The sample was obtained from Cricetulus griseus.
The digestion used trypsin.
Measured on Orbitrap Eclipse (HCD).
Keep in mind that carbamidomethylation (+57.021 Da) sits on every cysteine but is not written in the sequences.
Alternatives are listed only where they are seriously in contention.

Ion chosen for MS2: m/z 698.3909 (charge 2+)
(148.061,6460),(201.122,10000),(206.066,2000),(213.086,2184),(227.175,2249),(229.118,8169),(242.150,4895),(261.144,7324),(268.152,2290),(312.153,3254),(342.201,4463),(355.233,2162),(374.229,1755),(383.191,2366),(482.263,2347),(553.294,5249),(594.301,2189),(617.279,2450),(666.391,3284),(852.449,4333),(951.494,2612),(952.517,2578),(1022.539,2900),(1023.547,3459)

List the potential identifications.
* DLLQPDVAVALLE - almost certain, 99%

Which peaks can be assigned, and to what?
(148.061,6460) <y1>,(201.122,10000) <a2>,(206.066,2000) <?>,(213.086,2184) <int PD>,(227.175,2249) <int LL>,(229.118,8169) <b2>,(242.150,4895) <int LQ>,(261.144,7324) <y2>,(268.152,2290) <?>,(312.153,3254) <int PDV>,(342.201,4463) <b3>,(355.233,2162) <int LLQ>,(374.229,1755) <y3>,(383.191,2366) <int PDVA>,(482.263,2347) <int PDVAV>,(553.294,5249) <int PDVAVA>,(594.301,2189) <?>,(617.279,2450) <?>,(666.391,3284) <?>,(852.449,4333) <b8>,(951.494,2612) <?>,(952.517,2578) <?>,(1022.539,2900) <b10>,(1023.547,3459) <b10 isotope>

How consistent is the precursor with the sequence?
m/z (calc) = 698.3901; error = +1.1 ppm.

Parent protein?
Plectin (PLEC, Q9JI55), residues 2973 to 2985 (other genes whose proteins hold it: 2).